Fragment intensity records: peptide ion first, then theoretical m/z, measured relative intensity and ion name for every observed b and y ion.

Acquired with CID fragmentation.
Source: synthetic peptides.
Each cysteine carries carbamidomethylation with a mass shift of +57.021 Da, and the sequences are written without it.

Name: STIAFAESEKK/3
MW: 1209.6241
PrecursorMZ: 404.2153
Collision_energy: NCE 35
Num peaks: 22
138.108 1 y2++
147.113 1 y1
189.087 10 b2
246.145 2 y4++
275.208 3 y2
302.171 1 b3
310.666 1 y5++
373.208 1 b4
404.250 1 y3
419.719 3 y7++
455.237 23 y8++
511.779 100 y9++
520.277 12 b5
532.767 1 b10++
562.303 4 y10++
591.314 1 b6
620.325 1 y5
691.362 1 y6
720.356 1 b7
838.430 1 y7
909.468 1 y8
936.431 1 b9

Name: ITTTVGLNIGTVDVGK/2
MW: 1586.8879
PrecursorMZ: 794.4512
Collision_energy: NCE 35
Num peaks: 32
303.203 7 y3
316.187 1 b3
417.234 3 b4
418.230 19 y4
508.293 1 y10++
516.303 11 b5
517.298 10 y5
536.803 1 y11++
573.324 3 b6
586.338 2 y12++
618.346 16 y6
636.862 3 y13++
675.367 47 y7
686.408 7 b7
687.385 14 y14++
737.909 4 y15++
788.451 5 y8
800.451 1 b8
902.494 32 y9
913.535 19 b9
970.557 4 b10
1015.578 15 y10
1071.604 3 b11
1072.600 100 y11
1170.673 6 b12
1171.668 16 y12
1272.716 5 y13
1285.700 4 b13
1373.763 3 y14
1384.768 7 b14
1441.790 3 b15
1474.811 1 y15

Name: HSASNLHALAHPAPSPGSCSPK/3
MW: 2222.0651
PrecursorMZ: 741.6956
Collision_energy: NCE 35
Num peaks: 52
225.098 4 b2
244.166 4 y2
246.118 1 y4++
296.135 2 b3
305.651 1 b6++
331.198 1 y3
366.671 5 y7++
374.180 3 b7++
383.167 2 b4
409.699 7 b8++
410.187 7 y8++
458.713 13 y9++
466.241 13 b9++
491.228 1 y4
494.232 3 y10++
497.210 1 b5
501.759 13 b10++
542.758 19 y11++
570.289 50 b11++
578.260 2 y5
610.294 10 b6
611.288 19 y12++
618.815 4 b12++
635.282 1 y6
646.806 8 y13++
654.334 52 b13++
703.348 4 y14++
732.334 56 y7
747.353 2 b7
794.903 1 b16++
807.396 16 y16++
818.390 4 b8
819.367 5 y8
823.413 2 b17++
863.938 3 y17++
866.929 2 b18++
916.419 64 y9
931.474 8 b9
946.945 1 b19++
987.456 11 y10
999.994 76 y20++
1002.512 37 b10
1038.987 2 b21++
1084.509 100 y11
1139.570 14 b11
1221.568 5 y12
1292.605 3 y13
1307.660 1 b13
1405.689 1 y14
1476.726 1 y15
1491.745 1 b15
1613.785 1 y16

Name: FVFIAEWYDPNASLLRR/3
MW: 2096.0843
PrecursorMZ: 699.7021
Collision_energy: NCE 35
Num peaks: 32
247.144 6 b2
279.198 1 y4++
331.220 1 y2
358.232 1 y6++
394.213 9 b3
415.254 1 y7++
444.304 1 y3
463.780 30 y8++
507.297 5 b4
521.294 7 y9++
557.388 1 y4
578.334 6 b5
602.825 21 y10++
644.420 1 y5
707.376 1 b6
715.457 1 y6
760.386 34 y12++
795.905 59 y13++
829.500 1 y7
852.447 25 y14++
893.456 4 b7
925.981 100 y15++
926.553 100 y8
961.994 1 b16++
975.515 2 y16++
1041.580 1 y9
1056.519 2 b8
1171.546 1 b9
1204.643 1 y10
1268.599 1 b10
1382.642 1 b11
1540.711 1 b13